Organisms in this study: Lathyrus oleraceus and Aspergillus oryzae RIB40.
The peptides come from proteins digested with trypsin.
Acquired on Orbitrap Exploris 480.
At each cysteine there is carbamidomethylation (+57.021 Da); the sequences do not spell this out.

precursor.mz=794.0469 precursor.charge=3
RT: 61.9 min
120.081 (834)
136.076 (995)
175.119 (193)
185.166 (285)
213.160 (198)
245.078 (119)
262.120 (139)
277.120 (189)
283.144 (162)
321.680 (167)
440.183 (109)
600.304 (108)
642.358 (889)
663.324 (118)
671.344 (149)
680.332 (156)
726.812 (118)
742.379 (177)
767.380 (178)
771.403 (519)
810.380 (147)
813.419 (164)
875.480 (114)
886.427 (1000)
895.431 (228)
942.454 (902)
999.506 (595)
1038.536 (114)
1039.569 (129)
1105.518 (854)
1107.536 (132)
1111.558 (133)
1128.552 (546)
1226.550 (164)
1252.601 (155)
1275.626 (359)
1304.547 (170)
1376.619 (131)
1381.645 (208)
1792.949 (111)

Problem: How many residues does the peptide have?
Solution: The peptide is 21 residues long.

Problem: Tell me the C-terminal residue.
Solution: Arginine, written R.

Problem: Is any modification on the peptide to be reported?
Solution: None.

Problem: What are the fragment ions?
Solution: {"175.119": "y1 +R", "642.358": "y5", "321.680": "y5 2+", "771.403": "y6 +E", "886.427": "y7 +D", "999.506": "y8 +I", "1128.552": "y9 +E", "1275.626": "y10 +F", "600.304": "b6", "671.344": "b7 +A", "742.379": "b8 +A", "813.419": "b9 +A", "942.454": "b10 +E", "1105.518": "b11 +Y", "1252.601": "b12 +F", "1381.645": "b13 +E", "245.078": "internal DE", "277.120": "internal FE", "440.183": "internal EYF", "120.081": "immonium F", "136.076": "immonium Y"}

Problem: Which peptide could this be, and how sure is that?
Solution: KGEEGVAAAEYFEIDEPQLER, probability 99%

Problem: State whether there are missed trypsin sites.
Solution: 1 in total, after K1.

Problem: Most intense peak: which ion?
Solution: m/z 886.427 is due to y7, that is, the last 7 residues (DEPQLER), charge 1+.

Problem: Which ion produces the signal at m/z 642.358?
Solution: That's y5 at m/z 642.358, in other words the last 5 residues (PQLER), charge 1+.

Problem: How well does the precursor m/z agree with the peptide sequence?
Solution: By calculation the m/z is 794.0483, which means an error of -1.7 ppm.